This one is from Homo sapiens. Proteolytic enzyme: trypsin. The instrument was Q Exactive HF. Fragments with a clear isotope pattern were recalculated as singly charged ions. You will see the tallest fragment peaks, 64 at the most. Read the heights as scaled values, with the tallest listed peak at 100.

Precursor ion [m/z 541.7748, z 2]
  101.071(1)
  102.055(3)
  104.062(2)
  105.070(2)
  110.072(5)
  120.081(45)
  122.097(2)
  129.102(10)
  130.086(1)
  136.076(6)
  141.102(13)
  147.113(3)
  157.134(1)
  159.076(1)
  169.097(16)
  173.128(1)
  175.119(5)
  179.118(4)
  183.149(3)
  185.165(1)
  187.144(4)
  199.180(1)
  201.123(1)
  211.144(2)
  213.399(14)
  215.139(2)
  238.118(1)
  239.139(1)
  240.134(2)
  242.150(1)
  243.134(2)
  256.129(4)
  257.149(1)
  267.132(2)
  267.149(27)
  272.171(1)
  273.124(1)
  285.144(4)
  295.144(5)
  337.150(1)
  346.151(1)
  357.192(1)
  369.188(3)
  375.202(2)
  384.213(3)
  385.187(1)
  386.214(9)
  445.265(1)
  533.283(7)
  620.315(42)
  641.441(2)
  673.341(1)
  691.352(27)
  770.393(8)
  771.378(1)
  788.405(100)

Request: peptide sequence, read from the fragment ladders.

The neutral mass is 1081.535 Da for the 2+ precursor at m/z 541.7748.

y ions in order from the C-terminus, measured from water plus a proton (19.018):
y1 175.119: +156.101 = R
y3 386.214: +211.095 = a gap that may be N + P (this step gives no order)
y4 533.283: +147.069 = F
y5 620.315: +87.032 = S
y6 691.352: +71.037 = A
y7 788.405: +97.053 = P
Subtracting the last y ion from MH+: 294.14 = a gap consistent with F + F

Combined: [294.14 Da]PASF[211.095 Da]R. These steps give only the mass of each gap.

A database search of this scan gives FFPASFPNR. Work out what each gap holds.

- FF: calculated 294.137, observed 294.14
- PN: calculated 211.096, observed 211.095
Its calculated mass is 1081.535 Da, and the precursor gives 1081.535.

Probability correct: 0.99
Annotation: immonium F 120.081, internal PA-CO 141.102, internal AS 159.076, internal PA 169.097, y1+ 175.119, internal PAS-H2O 238.118, internal PAS 256.129, b2+ 295.144, y3-NH3+ 369.188, y3+ 386.214, y4+ 533.283, y5+ 620.315, y6-H2O+ 673.341, y6+ 691.352, y7-H2O+ 770.393, y7-NH3+ 771.378, y7+ 788.405